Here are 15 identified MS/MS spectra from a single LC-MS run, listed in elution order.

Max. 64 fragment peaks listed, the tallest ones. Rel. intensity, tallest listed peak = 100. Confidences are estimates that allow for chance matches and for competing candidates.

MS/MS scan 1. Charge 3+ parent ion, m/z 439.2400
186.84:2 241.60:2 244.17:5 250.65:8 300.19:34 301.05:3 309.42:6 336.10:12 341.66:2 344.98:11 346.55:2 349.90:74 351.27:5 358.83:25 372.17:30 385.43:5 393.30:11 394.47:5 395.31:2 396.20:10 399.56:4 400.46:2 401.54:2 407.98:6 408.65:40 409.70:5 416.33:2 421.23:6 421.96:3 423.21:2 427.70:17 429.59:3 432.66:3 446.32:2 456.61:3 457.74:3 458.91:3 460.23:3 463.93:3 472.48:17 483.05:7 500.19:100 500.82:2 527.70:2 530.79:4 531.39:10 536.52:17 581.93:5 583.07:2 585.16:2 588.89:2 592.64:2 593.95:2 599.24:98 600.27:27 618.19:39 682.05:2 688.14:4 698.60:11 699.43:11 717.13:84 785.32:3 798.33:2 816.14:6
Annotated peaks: {"244.17": "y2", "372.17": "y3", "500.19": "y4", "599.24": "y5", "300.19": "y5^2", "349.90": "y6^2", "785.32": "y7", "393.30": "y7^2", "460.23": "b4", "618.19": "b6", "408.65": "b8^2", "472.48": "b9^2", "536.52": "b10^2", "798.33": "b8-H2O", "600.27": "y5 iso1"}
Likeliest peptide: KMEAASVVQQPK, very strong
Calculated mass: 1314.6966 Da
Explained intensity: 61%
Measured neutral mass: 1314.698 Da

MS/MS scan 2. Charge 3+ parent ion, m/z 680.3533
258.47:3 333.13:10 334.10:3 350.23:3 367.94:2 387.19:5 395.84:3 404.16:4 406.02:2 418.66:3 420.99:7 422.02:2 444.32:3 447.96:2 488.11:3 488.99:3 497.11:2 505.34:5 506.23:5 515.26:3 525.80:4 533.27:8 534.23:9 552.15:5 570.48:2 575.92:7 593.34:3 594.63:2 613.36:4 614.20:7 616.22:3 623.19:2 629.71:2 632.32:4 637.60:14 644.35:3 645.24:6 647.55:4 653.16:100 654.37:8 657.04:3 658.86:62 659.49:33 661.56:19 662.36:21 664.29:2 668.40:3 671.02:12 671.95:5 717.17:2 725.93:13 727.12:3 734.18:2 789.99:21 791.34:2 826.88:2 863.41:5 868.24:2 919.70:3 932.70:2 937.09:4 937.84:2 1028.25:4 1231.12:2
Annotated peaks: {"653.16": "y6", "937.09": "y8", "661.56": "y12^2", "725.93": "y13^2", "863.41": "y15^2", "919.70": "y16^2", "637.60": "y17^3", "932.70": "b17^2", "789.99": "y14^2 or y7"}
Likeliest peptide: EALM[Oxidation]KESAIIM[Oxidation]HPAPVNR, very strong
Calculated mass: 2038.0340 Da
Explained intensity: 36%
Measured neutral mass: 2038.038 Da

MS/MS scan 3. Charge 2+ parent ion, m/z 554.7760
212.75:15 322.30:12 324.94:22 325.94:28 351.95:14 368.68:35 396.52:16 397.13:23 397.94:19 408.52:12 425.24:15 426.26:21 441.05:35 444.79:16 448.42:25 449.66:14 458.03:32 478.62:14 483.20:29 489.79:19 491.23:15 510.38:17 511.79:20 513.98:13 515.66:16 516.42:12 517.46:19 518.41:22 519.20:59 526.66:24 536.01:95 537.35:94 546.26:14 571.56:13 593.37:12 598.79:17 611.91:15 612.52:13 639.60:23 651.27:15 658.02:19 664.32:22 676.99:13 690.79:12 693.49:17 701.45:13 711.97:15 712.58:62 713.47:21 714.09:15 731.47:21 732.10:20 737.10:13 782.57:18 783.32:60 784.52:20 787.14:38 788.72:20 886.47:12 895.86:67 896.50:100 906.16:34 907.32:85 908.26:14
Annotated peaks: {"322.30": "y2", "783.32": "y6", "896.50": "y7", "397.13": "b4", "787.14": "b7"}
Likeliest peptide: VLLADC[Carbamidomethyl]DFR, strong
Calculated mass: 1107.5383 Da
Explained intensity: 14%
Measured neutral mass: 1107.537 Da

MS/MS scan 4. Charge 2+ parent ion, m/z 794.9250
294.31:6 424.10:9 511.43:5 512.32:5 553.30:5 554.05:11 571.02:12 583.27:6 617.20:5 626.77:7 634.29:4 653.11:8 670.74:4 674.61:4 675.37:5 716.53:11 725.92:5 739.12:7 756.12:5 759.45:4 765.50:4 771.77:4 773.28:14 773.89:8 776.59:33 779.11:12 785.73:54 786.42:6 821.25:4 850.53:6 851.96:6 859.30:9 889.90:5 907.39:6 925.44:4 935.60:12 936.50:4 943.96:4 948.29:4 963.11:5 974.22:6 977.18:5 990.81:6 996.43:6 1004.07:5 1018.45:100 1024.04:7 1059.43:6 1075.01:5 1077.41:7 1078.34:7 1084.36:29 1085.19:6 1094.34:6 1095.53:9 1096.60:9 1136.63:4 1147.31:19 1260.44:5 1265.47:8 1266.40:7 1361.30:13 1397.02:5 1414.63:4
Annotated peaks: {"1018.45": "y9", "1147.31": "y10", "1260.44": "y11", "1361.30": "y12", "571.02": "b5", "739.12": "b7", "1414.63": "b13", "424.10": "b4-H2O", "554.05": "b5-NH3", "779.11": "b8-NH3", "785.73": "p-H2O^2"}
Likeliest peptide: QVTIEPAGEVYNIR, very strong
Calculated mass: 1587.8257 Da
Explained intensity: 40%
Measured neutral mass: 1587.835 Da

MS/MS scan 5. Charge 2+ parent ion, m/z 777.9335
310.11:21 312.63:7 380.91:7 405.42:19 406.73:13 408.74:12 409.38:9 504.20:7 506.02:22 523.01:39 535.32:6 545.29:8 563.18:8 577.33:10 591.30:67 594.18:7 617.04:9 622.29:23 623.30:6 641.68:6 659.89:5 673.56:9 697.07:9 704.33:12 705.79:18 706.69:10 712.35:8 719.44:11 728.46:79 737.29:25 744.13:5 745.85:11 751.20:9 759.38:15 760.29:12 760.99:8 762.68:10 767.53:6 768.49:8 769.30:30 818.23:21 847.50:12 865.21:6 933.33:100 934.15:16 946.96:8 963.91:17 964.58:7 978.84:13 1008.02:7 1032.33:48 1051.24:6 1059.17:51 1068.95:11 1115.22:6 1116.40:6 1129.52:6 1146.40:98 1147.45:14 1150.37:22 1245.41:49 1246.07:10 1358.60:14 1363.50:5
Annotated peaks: {"504.20": "y4", "591.30": "y5", "704.33": "y6", "818.23": "y7", "933.33": "y8", "1032.33": "y9", "1146.40": "y10", "1245.41": "y11", "1358.60": "y12", "728.46": "y13^2", "310.11": "b3", "523.01": "b5", "622.29": "b6", "737.29": "b7", "964.58": "b9", "1051.24": "b10", "1150.37": "b11", "1129.52": "y10-NH3", "506.02": "b5-NH3", "1363.50": "b13-NH3", "594.18": "a6", "409.38": "b4 or y7^2", "719.44": "y13-H2O^2 or b7-H2O", "934.15": "y8 iso1", "1147.45": "y10 iso1"}
Likeliest peptide: VPIVNVDNISVTER, very strong
Calculated mass: 1553.8413 Da
Explained intensity: 63%
Measured neutral mass: 1553.852 Da

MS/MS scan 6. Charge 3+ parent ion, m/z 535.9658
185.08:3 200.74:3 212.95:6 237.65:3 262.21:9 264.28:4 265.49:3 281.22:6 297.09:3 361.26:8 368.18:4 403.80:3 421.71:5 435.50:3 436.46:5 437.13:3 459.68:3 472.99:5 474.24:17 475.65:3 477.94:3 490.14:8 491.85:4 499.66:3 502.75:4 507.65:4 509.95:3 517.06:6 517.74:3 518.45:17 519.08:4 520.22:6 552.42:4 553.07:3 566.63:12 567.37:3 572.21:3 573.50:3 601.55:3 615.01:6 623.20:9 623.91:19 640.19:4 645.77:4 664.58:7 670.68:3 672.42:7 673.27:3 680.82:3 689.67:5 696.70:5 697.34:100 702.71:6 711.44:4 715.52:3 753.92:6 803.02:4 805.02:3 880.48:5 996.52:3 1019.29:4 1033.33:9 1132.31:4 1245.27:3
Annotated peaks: {"262.21": "y2", "361.26": "y3", "474.24": "y4", "623.91": "y11^2", "697.34": "y12^2", "753.92": "y13^2", "212.95": "b2", "1033.33": "b9", "566.63": "b10^2", "623.20": "b11^2", "185.08": "a2"}
Likeliest peptide: VIFLDSKDDVLVSR, very strong
Calculated mass: 1604.8774 Da
Explained intensity: 47%
Measured neutral mass: 1604.876 Da

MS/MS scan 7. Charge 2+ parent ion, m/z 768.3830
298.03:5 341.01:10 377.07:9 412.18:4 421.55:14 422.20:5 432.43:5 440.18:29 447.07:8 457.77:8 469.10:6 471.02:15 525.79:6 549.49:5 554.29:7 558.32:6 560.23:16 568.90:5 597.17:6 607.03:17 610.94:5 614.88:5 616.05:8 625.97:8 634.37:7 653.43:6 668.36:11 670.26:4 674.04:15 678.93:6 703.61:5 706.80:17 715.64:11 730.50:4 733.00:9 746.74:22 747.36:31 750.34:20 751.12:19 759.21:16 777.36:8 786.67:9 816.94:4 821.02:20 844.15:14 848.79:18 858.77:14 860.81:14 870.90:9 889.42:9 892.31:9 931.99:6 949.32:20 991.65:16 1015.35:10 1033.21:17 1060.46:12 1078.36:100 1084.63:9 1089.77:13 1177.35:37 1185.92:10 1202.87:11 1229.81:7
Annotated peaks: {"447.07": "y3", "560.23": "y4", "674.04": "y5", "892.31": "y7", "949.32": "y8", "1078.36": "y9", "1177.35": "y10", "668.36": "y12^2", "703.61": "y13^2", "1060.46": "y9-H2O", "341.01": "b4-H2O", "440.18": "b5-H2O", "844.15": "b9-H2O", "759.21": "p-H2O^2"}
Likeliest peptide: EAGTVEGAFNLNWK, very strong
Calculated mass: 1534.7416 Da
Explained intensity: 37%
Measured neutral mass: 1534.751 Da

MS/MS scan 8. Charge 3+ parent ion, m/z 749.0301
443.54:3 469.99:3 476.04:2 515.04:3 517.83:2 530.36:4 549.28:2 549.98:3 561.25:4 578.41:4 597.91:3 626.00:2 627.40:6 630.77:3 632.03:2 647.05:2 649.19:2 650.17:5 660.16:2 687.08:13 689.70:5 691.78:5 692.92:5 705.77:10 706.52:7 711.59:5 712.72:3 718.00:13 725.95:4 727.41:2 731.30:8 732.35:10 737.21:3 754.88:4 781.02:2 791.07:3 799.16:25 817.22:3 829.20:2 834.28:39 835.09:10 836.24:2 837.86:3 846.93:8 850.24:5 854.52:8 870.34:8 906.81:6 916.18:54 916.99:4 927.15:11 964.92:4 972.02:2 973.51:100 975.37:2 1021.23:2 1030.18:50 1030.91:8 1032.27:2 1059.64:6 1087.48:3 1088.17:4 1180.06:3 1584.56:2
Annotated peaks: {"705.77": "y13^2", "799.16": "y14^2", "834.28": "y15^2", "916.18": "y16^2", "973.51": "y17^2", "1030.18": "y18^2", "687.08": "y18^3", "1087.48": "y19^2", "578.41": "b5", "649.19": "b6", "972.02": "b17^2", "732.35": "b13-H2O^2"}
Likeliest peptide: ADIDYAWEEADTTYGKLGVK, strong
Calculated mass: 2244.0586 Da
Explained intensity: 58%
Measured neutral mass: 2244.068 Da

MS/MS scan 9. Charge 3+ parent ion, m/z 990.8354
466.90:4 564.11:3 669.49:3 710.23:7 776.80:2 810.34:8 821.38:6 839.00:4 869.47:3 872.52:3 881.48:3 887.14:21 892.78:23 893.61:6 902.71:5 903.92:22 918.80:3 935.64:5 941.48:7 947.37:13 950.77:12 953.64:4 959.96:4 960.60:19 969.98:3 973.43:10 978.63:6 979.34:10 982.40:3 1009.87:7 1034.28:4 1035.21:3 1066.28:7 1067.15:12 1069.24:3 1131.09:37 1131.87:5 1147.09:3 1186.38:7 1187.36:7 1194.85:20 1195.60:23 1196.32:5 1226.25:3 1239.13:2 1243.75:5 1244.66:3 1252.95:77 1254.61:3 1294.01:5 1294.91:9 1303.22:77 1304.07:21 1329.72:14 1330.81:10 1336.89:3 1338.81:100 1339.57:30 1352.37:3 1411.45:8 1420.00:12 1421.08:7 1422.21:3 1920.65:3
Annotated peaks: {"810.34": "y15^2", "903.92": "y16^2", "959.96": "y17^2", "1009.87": "y18^2", "1131.09": "y20^2", "1195.60": "y21^2", "1252.95": "y22^2", "1303.22": "y23^2", "1338.81": "y24^2", "892.78": "y24^3", "947.37": "y25^3", "710.23": "b6", "1243.75": "y22-H2O^2", "1329.72": "y24-H2O^2", "821.38": "b7-H2O", "887.14": "y24-H2O^3 or y24-NH3^3", "1420.00": "y13 or y25^2"}
Likeliest peptide: MYATDQENVLWAEYLNQATALNGVKK, strong
Calculated mass: 2969.4593 Da
Explained intensity: 60%
Measured neutral mass: 2969.484 Da

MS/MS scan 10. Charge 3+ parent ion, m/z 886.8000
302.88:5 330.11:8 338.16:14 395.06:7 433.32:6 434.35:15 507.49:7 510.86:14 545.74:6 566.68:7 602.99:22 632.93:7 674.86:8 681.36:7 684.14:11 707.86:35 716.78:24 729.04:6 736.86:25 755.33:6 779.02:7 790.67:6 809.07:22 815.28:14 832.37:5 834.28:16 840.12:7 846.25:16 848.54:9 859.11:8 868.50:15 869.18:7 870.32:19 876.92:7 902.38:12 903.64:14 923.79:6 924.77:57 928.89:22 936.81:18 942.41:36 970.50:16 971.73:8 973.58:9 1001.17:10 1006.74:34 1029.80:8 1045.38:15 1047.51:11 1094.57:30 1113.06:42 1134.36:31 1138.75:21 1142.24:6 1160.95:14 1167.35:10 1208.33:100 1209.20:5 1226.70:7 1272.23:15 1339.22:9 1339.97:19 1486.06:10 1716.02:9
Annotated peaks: {"433.32": "y4", "942.41": "y9", "716.78": "y13^2", "809.07": "y15^2", "1113.06": "y22^2", "815.28": "b8", "1226.70": "b13", "1339.97": "b14", "859.11": "b17^2", "1142.24": "b23^2", "707.86": "y13-H2O^2", "602.99": "y11^2 or b6"}
Likeliest peptide: FGDDPAIVGGIALLDDM[Oxidation]PVTVIGTQK, strong
Calculated mass: 2657.3622 Da
Explained intensity: 24%
Measured neutral mass: 2657.378 Da

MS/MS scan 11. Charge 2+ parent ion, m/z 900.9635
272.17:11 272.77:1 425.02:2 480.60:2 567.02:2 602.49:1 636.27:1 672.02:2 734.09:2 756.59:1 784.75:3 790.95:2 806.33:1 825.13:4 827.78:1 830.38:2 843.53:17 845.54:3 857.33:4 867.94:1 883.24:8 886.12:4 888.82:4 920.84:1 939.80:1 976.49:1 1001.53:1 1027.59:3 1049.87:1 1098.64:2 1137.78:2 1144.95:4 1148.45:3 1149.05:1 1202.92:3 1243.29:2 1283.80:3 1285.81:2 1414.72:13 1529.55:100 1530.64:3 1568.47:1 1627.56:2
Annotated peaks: {"272.17": "y2", "843.53": "y14^2", "1414.72": "b12", "1529.55": "b13", "1283.80": "y11-H2O", "1027.59": "a9", "1530.64": "b13 iso1"}
Likeliest peptide: DMPRIPDVMFIVDPR, strong
Calculated mass: 1799.9062 Da
Explained intensity: 65%
Measured neutral mass: 1799.912 Da

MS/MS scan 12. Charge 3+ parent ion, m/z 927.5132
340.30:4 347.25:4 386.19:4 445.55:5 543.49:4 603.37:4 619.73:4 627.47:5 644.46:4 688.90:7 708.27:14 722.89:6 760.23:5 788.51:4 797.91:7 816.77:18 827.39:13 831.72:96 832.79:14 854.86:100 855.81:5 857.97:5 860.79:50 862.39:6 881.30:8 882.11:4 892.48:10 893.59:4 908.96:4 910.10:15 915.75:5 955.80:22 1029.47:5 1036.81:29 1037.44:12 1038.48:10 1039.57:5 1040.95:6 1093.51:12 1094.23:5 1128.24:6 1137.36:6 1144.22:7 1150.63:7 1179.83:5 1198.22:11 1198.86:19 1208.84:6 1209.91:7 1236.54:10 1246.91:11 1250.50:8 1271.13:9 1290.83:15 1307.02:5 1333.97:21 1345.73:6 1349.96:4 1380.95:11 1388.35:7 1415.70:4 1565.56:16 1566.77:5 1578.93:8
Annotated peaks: {"644.46": "y6", "1415.70": "y14", "1578.93": "y15", "955.80": "y18^2", "1036.81": "y19^2", "1093.51": "y20^2", "1198.86": "y22^2", "1290.83": "y24^2", "860.79": "y24^3", "1246.91": "b23^2", "627.47": "y6-NH3", "816.77": "b15-H2O^2", "708.27": "b7 or y14^2", "831.72": "y23^3 or b23^3"}
Likeliest peptide: ISSPPLIYPSFYGIDISKSAELIAAK, strong
Calculated mass: 2779.5048 Da
Explained intensity: 40%
Measured neutral mass: 2779.518 Da

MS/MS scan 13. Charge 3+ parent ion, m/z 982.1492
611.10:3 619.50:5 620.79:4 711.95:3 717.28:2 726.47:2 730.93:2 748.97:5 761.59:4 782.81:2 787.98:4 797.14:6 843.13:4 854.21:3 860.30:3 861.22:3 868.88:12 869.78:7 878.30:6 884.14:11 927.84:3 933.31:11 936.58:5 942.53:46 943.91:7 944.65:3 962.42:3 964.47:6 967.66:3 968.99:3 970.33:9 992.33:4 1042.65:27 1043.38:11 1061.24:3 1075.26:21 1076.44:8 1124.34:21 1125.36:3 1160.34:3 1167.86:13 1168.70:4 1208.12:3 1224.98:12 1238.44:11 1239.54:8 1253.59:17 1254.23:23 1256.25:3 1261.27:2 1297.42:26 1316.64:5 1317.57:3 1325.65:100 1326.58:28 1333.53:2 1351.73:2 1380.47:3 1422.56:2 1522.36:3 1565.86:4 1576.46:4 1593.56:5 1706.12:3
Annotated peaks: {"1075.26": "y9", "1238.44": "y10", "1351.73": "y11", "1422.56": "y12", "782.81": "y14^2", "868.88": "y16^2", "942.53": "y17^2", "1042.65": "y19^2", "1124.34": "y20^2", "1167.86": "y21^2", "1224.98": "y22^2", "1253.59": "y23^2", "1297.42": "y24^2", "1325.65": "y25^2", "884.14": "y25^3", "611.10": "b6", "962.42": "b9", "1061.24": "b10", "1380.47": "b13", "1522.36": "b15", "1593.56": "b16", "797.14": "b16^2", "1333.53": "y11-H2O", "843.13": "b8-H2O", "1043.38": "b10-H2O", "933.31": "y26^3 or y17-H2O^2", "1076.44": "y9 iso1", "1239.54": "y10 iso1"}
Likeliest peptide: FFGSGDSYTVFGDAAAIYPFLEENKAK, very strong
Calculated mass: 2943.3967 Da
Explained intensity: 68%
Measured neutral mass: 2943.426 Da

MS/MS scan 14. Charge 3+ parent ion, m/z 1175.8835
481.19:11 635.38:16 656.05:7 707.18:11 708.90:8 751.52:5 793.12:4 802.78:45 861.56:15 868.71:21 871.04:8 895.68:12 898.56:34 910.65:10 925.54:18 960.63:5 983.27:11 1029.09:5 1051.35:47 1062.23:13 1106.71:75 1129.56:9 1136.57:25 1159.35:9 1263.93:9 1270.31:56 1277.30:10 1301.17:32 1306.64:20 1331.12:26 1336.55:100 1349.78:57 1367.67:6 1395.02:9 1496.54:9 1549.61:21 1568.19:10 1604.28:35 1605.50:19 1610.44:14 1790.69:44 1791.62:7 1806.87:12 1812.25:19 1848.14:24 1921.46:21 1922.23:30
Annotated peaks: {"707.18": "y6", "802.78": "y14^2", "868.71": "y15^2", "960.63": "y17^2", "1349.78": "y23^2", "1549.61": "y27^2", "1062.23": "b10", "1790.69": "b16", "895.68": "b16^2", "1301.17": "b23^2", "1336.55": "b24^2", "1159.35": "b11-H2O", "1791.62": "b16 iso1"}
Likeliest peptide: ISNIVDEGSFDEWNALMPEENPLAFPGYENK, strong
Calculated mass: 3524.6082 Da
Explained intensity: 37%
Measured neutral mass: 3524.629 Da

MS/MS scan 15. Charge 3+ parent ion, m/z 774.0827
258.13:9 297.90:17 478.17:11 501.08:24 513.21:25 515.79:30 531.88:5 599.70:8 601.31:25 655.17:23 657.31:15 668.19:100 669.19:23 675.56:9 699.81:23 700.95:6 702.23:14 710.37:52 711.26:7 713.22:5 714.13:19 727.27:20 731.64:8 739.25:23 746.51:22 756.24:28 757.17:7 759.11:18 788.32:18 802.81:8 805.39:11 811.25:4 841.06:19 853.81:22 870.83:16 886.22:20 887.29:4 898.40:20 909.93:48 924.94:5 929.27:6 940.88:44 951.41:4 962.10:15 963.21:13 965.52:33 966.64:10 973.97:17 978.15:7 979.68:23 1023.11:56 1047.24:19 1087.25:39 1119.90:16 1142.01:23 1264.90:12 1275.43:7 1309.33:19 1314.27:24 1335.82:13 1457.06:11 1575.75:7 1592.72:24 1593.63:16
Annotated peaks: {"501.08": "y4", "727.27": "y6", "898.40": "y8", "811.25": "y14^2", "1047.24": "y19^2", "601.31": "b6", "655.17": "b12^2", "1023.11": "b19^2", "1087.25": "b20^2", "258.13": "y2-NH3", "710.37": "y6-NH3", "1575.75": "b15-H2O", "788.32": "b15-H2O^2", "711.26": "y6-NH3 iso1"}
Likeliest peptide: LLPGGYVYLSDMLGNPEILQK, strong
Calculated mass: 2319.2185 Da
Explained intensity: 26%
Measured neutral mass: 2319.226 Da

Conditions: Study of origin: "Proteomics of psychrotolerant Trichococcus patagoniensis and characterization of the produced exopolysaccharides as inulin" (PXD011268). The biological material was derived from Trichococcus patagoniensis. Sample conditions: strain: DSM 18806T; material: cells; treatment: growth at 30 °C; extract: French press lysate, in-gel tryptic digest; fraction: gel slice c. enzyme=trypsin. Data were collected with CID fragmentation on LTQ Orbitrap. Low-resolution MS/MS; allow 0.5 m/z on fragment masses.